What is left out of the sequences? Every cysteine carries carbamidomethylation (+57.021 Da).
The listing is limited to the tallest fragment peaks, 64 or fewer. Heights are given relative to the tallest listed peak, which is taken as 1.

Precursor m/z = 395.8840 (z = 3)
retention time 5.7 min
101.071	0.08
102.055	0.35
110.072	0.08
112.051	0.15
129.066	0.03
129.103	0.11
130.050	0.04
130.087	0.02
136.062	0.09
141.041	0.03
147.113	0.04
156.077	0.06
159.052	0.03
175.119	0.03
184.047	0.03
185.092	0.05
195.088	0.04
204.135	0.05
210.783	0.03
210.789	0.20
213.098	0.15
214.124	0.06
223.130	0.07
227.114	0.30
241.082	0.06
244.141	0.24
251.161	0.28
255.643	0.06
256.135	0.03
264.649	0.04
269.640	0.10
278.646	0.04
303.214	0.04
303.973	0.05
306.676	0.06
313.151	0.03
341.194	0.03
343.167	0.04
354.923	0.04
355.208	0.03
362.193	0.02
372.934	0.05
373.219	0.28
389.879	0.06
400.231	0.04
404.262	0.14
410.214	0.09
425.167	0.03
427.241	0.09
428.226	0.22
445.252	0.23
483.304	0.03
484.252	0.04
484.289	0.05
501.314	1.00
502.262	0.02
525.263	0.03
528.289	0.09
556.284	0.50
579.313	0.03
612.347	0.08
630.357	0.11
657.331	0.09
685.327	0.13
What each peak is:
m/z 147.113: y1 +K
m/z 303.214: y2 +R
m/z 404.262: y3 +T
m/z 501.314: y4 +P
m/z 251.161: y4^2
m/z 630.357: y5 +E
m/z 244.141: b2 +SR
m/z 341.194: b3 +P
m/z 428.226: b4 +S
m/z 556.284: b5 +Q
m/z 278.646: b5^2
m/z 685.327: b6 +E
m/z 343.167: b6^2
m/z 129.103: y1-H2O
m/z 130.087: y1-NH3
m/z 483.304: y4-H2O
m/z 484.289: y4-NH3
m/z 612.347: y5-H2O
m/z 306.676: y5-H2O^2
m/z 227.114: b2-NH3
m/z 410.214: b4-H2O
m/z 269.640: b5-H2O^2
m/z 400.231: a4
m/z 528.289: a5
m/z 657.331: a6
m/z 389.879: parent-H2O^3
m/z 185.092: internal-PS
m/z 313.151: internal-PSQ
m/z 355.208: internal-PTR
m/z 484.252: internal-EPTR
m/z 101.071: imm. Q
m/z 102.055: imm. E
Best match: SRPSQEPTRK
Match confidence: secure, 99%
Alternative assignments: none in contention
PTMs: none
Theoretical neutral mass: 1184.6262 Da
Mass error: +3.4 ppm
Backbone bonds with an ion: 8 of 9
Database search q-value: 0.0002
Protein: DnaJ homolog subfamily B member 1 (Dnajb1, Q9QYJ3)
Position in protein: 149-158
Stretches of unproven order: S1-R2

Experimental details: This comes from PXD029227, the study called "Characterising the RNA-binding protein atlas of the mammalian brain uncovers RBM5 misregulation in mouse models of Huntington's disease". Biological source: Mus musculus. Experimental condition: material: brain hemisphere dissociated cells; genotype: wild type (R6/2 littermate); treatment: not cross-linked; extract: oligo(dT) pull-down of RNA-bound peptides; method: Q Exactive HF, C18 nanoLC, DDA. Digestion enzyme: trypsin. Spectra were acquired by HCD fragmentation.